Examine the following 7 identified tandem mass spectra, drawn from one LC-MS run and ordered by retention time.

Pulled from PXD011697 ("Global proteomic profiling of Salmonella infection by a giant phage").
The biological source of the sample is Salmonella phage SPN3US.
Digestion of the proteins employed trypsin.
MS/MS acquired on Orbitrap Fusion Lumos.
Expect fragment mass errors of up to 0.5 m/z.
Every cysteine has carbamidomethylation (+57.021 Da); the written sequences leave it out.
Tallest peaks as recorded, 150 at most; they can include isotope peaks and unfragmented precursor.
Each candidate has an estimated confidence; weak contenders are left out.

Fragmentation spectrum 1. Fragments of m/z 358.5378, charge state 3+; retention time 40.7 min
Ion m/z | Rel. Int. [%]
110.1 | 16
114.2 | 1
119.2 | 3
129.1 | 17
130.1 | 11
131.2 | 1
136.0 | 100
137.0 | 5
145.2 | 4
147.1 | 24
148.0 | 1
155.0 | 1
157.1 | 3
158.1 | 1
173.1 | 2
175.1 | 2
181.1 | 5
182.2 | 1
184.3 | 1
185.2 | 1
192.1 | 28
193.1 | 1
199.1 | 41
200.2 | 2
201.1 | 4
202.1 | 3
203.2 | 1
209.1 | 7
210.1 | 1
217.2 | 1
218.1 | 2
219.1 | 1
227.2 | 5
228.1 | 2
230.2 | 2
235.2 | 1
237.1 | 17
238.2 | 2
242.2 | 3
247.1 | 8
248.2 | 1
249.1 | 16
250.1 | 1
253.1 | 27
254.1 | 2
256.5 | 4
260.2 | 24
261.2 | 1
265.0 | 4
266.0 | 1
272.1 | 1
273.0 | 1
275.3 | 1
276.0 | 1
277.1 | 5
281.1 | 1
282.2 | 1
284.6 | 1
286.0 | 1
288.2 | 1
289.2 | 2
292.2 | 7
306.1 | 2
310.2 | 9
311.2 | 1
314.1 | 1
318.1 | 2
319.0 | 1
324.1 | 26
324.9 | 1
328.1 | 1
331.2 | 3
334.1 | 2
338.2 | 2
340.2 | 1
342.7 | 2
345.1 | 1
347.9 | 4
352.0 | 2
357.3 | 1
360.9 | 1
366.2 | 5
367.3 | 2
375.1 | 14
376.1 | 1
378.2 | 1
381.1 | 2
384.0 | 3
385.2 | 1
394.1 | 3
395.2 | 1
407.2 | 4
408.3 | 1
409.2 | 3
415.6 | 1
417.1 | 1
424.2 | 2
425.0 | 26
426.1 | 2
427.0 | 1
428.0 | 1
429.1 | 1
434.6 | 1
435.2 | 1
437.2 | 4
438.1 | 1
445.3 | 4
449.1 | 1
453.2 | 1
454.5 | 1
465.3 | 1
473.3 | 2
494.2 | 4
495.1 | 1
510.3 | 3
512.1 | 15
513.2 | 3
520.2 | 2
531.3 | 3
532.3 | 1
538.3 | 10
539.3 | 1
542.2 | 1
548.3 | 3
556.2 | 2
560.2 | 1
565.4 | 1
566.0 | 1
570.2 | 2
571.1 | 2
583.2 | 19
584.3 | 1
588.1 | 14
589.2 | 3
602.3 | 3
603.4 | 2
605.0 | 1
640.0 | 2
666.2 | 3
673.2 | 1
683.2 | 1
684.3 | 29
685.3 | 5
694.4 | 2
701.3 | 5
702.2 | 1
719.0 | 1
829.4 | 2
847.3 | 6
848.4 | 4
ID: LIYTAHDLK
Confidence: 99%
Not ruled out: none in contention
Annotated peaks: 136.0 imm Y, 199.1 a2, 684.3 y6, 260.2 y2, 147.1 y1, 583.2 y5, 129.1 y1-H2O, 237.1 b4-H2O++, 110.1 imm H, 512.1 y4, 375.1 y3, 292.2 y5++, 209.1 b2-H2O, 847.3 y7, 227.2 b2, 685.3 y6 M+1, 256.5 y4++, 848.4 y7 M+1, 513.2 y4 M+1, 424.2 y7++, 584.3 y5 M+1, 376.1 y3 M+1

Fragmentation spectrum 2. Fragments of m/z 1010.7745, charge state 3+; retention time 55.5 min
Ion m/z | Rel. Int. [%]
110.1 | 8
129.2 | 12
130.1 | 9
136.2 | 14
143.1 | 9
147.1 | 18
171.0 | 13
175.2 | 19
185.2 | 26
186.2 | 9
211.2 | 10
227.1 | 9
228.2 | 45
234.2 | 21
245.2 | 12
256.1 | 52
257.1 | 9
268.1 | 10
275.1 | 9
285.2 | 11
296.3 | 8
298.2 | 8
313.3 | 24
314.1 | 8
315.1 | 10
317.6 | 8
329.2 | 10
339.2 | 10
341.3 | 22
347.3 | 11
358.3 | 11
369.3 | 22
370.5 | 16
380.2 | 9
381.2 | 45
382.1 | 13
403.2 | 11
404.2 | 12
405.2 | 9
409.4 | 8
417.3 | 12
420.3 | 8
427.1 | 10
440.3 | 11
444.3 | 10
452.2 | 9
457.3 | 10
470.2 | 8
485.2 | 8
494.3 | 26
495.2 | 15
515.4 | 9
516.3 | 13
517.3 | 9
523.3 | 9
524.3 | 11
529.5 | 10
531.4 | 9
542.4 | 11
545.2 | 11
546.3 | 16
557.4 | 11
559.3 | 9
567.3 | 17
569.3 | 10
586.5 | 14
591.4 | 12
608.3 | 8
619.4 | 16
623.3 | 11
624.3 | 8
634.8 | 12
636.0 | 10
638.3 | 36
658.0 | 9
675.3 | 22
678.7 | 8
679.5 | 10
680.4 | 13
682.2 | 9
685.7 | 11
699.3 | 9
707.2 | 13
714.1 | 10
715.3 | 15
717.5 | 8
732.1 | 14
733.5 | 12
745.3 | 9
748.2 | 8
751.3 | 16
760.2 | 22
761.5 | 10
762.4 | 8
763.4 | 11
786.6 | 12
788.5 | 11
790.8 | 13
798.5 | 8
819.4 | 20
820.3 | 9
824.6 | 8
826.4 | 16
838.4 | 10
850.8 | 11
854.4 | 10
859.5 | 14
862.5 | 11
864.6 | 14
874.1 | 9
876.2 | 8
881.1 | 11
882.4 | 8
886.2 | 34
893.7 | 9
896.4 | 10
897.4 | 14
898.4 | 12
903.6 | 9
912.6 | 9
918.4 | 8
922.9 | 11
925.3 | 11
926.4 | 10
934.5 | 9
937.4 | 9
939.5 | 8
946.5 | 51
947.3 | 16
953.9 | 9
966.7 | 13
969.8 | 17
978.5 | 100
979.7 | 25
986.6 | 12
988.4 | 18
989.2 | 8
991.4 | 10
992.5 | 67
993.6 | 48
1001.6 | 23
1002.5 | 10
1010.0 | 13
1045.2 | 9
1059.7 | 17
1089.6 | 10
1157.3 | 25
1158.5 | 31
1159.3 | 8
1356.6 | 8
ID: LGGLGGDYDGDTGSANCPM[Oxidation]STEALEENRK
Confidence: 90%
Not ruled out: none in contention
Annotated peaks: 992.5 a11, 946.5 y17-H2O++, 228.2 b3, 1158.5 y10-H2O, 675.3 y5, 341.3 b4, 988.4 y8, 147.1 y1, 546.3 y4, 859.5 y7, 136.2 imm Y, 171.0 b2, 417.3 y3, 788.5 y6, 1089.6 y9, 854.4 b18++, 143.1 a2, 380.2 b5-H2O, 1159.3 y10-H2O M+1

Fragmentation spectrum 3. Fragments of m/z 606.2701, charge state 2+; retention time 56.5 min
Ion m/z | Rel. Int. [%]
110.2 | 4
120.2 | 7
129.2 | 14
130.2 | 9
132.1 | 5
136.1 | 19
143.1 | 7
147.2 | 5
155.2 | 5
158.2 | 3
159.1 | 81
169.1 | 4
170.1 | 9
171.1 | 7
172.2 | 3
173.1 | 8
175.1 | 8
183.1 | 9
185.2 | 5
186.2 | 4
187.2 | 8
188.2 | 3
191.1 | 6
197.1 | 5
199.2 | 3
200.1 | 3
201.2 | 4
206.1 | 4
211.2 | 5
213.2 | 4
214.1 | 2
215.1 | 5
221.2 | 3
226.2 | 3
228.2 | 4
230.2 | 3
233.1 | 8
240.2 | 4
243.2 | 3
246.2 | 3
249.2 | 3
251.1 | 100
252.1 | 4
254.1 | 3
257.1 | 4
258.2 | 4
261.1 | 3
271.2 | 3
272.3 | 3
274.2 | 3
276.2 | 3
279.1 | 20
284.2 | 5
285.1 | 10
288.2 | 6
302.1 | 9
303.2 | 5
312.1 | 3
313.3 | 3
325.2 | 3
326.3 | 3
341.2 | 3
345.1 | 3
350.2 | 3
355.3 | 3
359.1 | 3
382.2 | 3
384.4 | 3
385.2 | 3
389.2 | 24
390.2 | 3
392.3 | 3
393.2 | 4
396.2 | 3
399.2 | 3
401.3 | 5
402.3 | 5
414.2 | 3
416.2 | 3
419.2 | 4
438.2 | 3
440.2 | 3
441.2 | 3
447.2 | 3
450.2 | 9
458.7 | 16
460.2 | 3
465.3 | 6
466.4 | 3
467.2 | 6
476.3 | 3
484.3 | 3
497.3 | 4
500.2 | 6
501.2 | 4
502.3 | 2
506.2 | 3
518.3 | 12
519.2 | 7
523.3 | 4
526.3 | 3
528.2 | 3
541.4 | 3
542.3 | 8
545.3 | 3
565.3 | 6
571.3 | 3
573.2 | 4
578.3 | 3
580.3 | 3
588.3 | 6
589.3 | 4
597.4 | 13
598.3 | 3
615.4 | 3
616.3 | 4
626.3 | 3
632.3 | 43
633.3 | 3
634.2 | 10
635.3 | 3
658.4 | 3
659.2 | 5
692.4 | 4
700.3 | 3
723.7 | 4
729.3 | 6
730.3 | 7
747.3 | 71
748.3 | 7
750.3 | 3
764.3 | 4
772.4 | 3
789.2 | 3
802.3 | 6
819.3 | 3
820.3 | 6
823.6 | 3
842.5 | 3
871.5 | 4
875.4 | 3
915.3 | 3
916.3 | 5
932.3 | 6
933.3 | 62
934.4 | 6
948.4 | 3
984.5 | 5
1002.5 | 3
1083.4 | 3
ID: DYWDNETRI
Confidence: 99%
Not ruled out: none in contention
Annotated peaks: 251.1 a2, 159.1 imm W, 747.3 y6, 933.3 y7, 632.3 y5, 389.2 y3, 279.1 b2, 136.1 imm Y, 597.4 p-H2O++, 518.3 y4, 748.3 y6 M+1, 288.2 y2, 934.4 y7 M+1, 465.3 b3, 132.1 y1, 580.3 b4, 633.3 y5 M+1, 447.2 b3-H2O, 390.2 y3 M+1, 261.1 b2-H2O

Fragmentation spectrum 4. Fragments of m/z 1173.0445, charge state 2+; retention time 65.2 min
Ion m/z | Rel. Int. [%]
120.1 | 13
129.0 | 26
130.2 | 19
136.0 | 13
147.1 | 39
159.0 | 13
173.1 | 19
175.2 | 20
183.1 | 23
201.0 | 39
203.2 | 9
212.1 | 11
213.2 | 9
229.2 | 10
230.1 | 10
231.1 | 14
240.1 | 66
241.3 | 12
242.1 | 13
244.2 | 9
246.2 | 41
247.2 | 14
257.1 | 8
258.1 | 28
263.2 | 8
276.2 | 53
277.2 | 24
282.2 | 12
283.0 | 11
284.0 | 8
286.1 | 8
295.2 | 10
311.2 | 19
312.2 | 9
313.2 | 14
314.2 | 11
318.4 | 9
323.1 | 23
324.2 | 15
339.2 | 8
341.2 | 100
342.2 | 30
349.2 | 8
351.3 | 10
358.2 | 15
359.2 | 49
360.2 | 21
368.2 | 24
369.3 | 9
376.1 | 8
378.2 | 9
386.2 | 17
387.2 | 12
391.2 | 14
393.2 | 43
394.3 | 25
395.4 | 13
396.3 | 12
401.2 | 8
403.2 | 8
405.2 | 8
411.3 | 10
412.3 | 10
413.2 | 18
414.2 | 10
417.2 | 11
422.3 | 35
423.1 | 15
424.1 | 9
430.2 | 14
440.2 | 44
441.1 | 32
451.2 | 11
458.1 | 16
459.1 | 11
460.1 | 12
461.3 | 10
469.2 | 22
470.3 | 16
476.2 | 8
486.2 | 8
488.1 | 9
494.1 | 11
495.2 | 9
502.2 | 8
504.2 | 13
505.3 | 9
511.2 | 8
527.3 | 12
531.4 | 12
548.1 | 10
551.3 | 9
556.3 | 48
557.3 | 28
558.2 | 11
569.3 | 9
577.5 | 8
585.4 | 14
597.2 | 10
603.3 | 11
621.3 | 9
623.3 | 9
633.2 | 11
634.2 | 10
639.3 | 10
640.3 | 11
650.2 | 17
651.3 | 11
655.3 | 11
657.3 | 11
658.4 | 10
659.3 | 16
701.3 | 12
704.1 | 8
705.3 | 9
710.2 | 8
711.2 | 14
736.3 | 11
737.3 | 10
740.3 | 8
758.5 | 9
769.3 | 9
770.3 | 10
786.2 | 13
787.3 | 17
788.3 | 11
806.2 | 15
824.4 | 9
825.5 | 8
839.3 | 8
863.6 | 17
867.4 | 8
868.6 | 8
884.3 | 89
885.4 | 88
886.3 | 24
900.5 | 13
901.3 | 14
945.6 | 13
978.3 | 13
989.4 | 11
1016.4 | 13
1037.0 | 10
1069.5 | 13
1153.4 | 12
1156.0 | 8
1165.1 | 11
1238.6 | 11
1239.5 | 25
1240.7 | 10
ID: GTVTVYDSQGNAHDMNVYFVK
Confidence: 99%
Not ruled out: none in contention
Annotated peaks: 341.2 b4-H2O, 240.1 b3-H2O, 359.2 b4, 556.3 y4, 393.2 y3, 246.2 y2, 147.1 y1, 258.1 b3, 159.0 b2, 120.1 imm F, 900.5 y7, 136.0 imm Y, 736.3 b7, 603.3 b6-H2O, 655.3 y5, 230.1 a3, 229.2 y2-NH3, 621.3 b6, 376.1 y3-NH3

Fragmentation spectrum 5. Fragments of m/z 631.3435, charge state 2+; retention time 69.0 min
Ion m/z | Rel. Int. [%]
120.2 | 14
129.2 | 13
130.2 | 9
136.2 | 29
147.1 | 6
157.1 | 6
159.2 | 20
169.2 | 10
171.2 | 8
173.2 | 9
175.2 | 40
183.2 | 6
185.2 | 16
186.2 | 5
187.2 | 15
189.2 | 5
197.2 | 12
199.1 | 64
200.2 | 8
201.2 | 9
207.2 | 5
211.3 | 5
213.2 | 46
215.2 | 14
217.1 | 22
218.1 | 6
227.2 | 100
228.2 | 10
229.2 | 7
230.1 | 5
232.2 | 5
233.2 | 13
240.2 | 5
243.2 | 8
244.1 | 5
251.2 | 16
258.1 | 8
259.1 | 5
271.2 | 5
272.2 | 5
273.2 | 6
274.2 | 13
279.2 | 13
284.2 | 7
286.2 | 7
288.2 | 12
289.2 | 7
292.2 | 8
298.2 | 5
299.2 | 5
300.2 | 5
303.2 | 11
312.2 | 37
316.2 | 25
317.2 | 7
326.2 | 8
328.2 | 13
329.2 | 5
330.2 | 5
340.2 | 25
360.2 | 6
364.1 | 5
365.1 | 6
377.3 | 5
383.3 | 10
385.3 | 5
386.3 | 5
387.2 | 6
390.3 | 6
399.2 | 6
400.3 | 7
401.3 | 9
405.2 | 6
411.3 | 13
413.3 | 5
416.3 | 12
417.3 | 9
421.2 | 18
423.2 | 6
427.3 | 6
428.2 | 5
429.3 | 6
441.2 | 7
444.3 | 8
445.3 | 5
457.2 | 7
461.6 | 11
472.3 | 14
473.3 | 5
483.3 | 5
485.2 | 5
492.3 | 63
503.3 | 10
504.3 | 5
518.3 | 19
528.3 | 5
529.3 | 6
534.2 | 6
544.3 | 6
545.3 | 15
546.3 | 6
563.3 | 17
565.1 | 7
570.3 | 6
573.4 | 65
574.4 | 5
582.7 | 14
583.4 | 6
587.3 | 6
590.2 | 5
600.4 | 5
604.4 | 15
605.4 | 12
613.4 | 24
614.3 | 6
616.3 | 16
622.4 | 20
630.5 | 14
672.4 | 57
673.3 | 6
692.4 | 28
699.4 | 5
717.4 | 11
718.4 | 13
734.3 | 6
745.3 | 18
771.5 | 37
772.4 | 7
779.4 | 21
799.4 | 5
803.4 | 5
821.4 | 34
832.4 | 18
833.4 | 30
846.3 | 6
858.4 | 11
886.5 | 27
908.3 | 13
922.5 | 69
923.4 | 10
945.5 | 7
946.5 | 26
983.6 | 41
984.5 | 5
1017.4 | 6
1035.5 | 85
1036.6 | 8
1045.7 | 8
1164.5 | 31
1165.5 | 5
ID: YDPDVVTAIIR
Confidence: 99%
Not ruled out: none in contention
Annotated peaks: 573.4 y5, 492.3 y9++, 672.4 y6, 983.6 y9, 175.2 y1, 771.5 y7, 833.4 a8, 886.5 y8, 946.5 a9, 622.4 p-H2O++, 251.2 a2, 472.3 y4, 279.2 b2, 288.2 y2, 383.3 y3-H2O, 401.3 y3, 673.3 y6 M+1, 157.1 y1-H2O, 574.4 y5 M+1, 590.2 b5, 271.2 y2-NH3, 984.5 y9 M+1

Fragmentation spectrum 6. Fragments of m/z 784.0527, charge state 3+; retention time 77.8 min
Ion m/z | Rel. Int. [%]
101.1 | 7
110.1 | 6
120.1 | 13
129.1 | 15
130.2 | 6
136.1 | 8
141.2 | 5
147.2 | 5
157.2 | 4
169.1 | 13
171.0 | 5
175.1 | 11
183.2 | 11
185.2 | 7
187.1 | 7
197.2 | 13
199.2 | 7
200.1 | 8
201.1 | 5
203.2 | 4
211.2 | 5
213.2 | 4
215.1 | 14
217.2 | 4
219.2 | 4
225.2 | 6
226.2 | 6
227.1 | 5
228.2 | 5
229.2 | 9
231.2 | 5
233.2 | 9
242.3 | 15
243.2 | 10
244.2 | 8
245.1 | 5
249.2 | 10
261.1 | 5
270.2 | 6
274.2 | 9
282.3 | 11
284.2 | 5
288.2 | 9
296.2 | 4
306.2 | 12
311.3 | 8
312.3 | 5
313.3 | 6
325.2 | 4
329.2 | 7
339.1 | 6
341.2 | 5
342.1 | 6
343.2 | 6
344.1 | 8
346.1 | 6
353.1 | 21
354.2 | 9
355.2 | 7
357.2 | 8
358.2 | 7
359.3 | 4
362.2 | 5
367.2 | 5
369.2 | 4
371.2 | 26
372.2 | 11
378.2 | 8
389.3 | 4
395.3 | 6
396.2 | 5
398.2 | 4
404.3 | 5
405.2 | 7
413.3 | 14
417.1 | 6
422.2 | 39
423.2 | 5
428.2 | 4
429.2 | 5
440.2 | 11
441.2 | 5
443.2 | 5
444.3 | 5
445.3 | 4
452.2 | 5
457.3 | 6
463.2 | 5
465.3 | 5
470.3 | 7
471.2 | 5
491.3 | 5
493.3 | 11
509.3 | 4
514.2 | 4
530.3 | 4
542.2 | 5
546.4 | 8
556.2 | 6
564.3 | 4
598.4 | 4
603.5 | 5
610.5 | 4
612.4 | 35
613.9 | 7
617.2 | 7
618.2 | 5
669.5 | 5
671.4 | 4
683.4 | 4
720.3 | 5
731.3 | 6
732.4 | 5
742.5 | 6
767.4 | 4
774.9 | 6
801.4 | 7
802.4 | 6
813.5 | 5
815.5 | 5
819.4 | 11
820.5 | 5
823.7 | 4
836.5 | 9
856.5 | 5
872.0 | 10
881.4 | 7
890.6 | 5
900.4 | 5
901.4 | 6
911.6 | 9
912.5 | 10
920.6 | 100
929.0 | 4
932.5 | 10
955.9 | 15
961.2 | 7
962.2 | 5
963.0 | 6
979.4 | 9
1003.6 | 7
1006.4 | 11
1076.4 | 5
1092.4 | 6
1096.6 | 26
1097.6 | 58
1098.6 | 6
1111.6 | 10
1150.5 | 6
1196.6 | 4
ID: [Gln->pyro-Glu]-QNLTAPATMTDWRPIVHEMR
Confidence: 99%
Not ruled out: none in contention
Annotated peaks: 920.6 y15++, 422.2 b4-H2O, 612.4 y9++, 955.9 y16++, 306.2 y2, 1006.4 y17++, 175.1 y1, 440.2 b4, 493.3 b5-H2O, 872.0 y14++, 836.5 y13++, 288.2 y2-H2O, 911.6 b9 or y15-H2O++, 311.3 a3, 110.1 imm H, 226.2 b2, 339.1 b3

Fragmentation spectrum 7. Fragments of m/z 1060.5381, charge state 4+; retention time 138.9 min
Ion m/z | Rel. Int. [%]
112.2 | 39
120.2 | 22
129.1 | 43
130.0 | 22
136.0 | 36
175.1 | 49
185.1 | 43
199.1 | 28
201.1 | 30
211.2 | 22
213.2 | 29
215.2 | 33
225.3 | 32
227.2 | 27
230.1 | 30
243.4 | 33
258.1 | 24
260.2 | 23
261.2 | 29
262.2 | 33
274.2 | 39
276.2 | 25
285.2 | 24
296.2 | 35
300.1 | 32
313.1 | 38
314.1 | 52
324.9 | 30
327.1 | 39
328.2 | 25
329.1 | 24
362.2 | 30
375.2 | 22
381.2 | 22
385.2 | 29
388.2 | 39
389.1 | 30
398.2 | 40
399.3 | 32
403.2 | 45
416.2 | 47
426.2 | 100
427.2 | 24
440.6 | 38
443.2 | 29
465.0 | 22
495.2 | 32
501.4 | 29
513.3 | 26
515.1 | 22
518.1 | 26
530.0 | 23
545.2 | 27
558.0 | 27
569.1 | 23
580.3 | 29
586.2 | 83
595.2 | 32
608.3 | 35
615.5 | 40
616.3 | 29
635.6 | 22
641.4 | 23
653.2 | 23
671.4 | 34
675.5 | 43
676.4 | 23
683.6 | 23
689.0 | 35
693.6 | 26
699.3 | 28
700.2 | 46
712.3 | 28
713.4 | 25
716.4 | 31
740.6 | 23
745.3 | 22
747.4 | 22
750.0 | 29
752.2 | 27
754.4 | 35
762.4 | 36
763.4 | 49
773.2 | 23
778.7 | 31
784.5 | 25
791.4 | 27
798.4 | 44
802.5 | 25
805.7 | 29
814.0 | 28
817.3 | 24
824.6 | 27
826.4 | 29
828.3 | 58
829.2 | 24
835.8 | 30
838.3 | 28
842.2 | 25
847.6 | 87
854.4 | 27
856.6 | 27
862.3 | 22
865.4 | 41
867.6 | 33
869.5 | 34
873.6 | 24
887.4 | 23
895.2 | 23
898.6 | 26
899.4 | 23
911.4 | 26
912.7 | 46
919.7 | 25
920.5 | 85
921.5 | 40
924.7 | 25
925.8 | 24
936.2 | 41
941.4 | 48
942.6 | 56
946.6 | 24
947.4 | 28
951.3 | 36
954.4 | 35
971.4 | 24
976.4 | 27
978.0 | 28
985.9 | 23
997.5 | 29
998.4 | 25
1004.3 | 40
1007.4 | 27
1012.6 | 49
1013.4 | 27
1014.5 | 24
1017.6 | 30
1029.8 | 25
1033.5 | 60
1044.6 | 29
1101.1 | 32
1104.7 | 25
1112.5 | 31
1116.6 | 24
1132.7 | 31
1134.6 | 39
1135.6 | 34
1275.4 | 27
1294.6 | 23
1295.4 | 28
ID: [Gln->pyro-Glu]-QSNLCLEIALPTKPLNDVNDENGEIALCTLSAFNLGAIK
Confidence: 90%
Not ruled out: none in contention
Annotated peaks: 426.2 b4, 920.5 y9, 586.2 b5, 1033.5 y10, 828.3 b7, 941.4 b8, 129.1 y1-H2O, 921.5 y9 M+1, 1134.6 y11, 388.2 y4, 313.1 b3, 762.4 y7, 1135.6 y11 M+1, 501.4 y5, 199.1 b2, 699.3 b6, 1116.6 y11-H2O or y21-H2O++, 829.2 b7 M+1, 427.2 b4 M+1, 1294.6 y12, 260.2 y2, 569.1 b5-NH3, 120.2 imm F